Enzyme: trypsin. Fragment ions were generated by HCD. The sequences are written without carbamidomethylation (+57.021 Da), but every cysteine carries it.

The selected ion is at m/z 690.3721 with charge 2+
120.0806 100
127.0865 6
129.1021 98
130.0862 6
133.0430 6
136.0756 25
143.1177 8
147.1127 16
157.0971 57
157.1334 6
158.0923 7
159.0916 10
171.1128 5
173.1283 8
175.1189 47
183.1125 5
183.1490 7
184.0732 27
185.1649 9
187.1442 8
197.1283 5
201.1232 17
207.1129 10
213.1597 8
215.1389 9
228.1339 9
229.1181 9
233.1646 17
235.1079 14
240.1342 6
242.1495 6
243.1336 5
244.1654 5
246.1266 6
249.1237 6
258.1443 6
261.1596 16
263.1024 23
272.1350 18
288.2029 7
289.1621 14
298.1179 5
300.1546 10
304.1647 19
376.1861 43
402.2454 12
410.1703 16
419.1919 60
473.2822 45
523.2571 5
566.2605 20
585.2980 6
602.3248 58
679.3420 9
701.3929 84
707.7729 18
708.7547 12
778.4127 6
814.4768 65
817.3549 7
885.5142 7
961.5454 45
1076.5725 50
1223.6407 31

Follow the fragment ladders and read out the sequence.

Since the precursor at m/z 690.3721 has charge 2+, its neutral mass is 1378.730 Da.

y ladder, read from the C-terminal end, beginning with water plus a proton (19.018):
y1 175.1189: +156.1011 = R
y2 289.1621: +114.0432 = N
y3 402.2454: +113.0833 = L/I
y4 473.2822: +71.0368 = A
y5 602.3248: +129.0426 = E
y6 701.3929: +99.0681 = V
y7 814.4768: +113.0839 = L/I
y8 961.5454: +147.0686 = F
y9 1076.5725: +115.0271 = D
y10 1223.6407: +147.0682 = F
Delta (MH+ - last y): 156.10 = perhaps R, or G + V (order unknown)

b ladder, starting at 1.007 for a proton, read from the N-terminus:
b(n) 157.0971: +156.0898 = perhaps R, or G + V (order unknown)
b(n) 304.1647: +147.0676 = F
b(n) 419.1919: +115.0272 = D
b(n) 566.2605: +147.0686 = F
b(n) 679.3420: +113.0815 = L/I
b(n) 778.4127: +99.0707 = V

What the steps support is (156.0898 Da)FDFLVEALNR; they leave the rest open. Any L could be I.

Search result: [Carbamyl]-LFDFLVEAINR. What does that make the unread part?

[Carbamyl]-L weighs 156.090, for the gap of 156.0898.
Whole peptide: calculated 1378.725 Da, measured 1378.730.

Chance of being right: 99%
Marked peaks: 175.1189 = y1, 289.1621 = y2, 402.2454 = y3, 473.2822 = y4, 602.3248 = y5, 701.3929 = y6, 814.4768 = y7, 961.5454 = y8, 1076.5725 = y9, 1223.6407 = y10, 157.0971 = b1, 304.1647 = b2, 419.1919 = b3, 566.2605 = b4, 679.3420 = b5, 778.4127 = b6, 158.0923 = y1-NH3, 272.1350 = y2-NH3, 585.2980 = y5-NH3, 129.1021 = a1, 185.1649 = internal LV-CO, 201.1232 = internal VE-CO, 213.1597 = internal LV, 228.1339 = internal IN, 229.1181 = internal VE, 233.1646 = internal FL-CO, 235.1079 = internal FD-CO, 261.1596 = internal FL, 263.1024 = internal FD, 300.1546 = internal VEA, 376.1861 = internal DFL, 410.1703 = internal FDF, 523.2571 = internal FDFL, 120.0806 = F immonium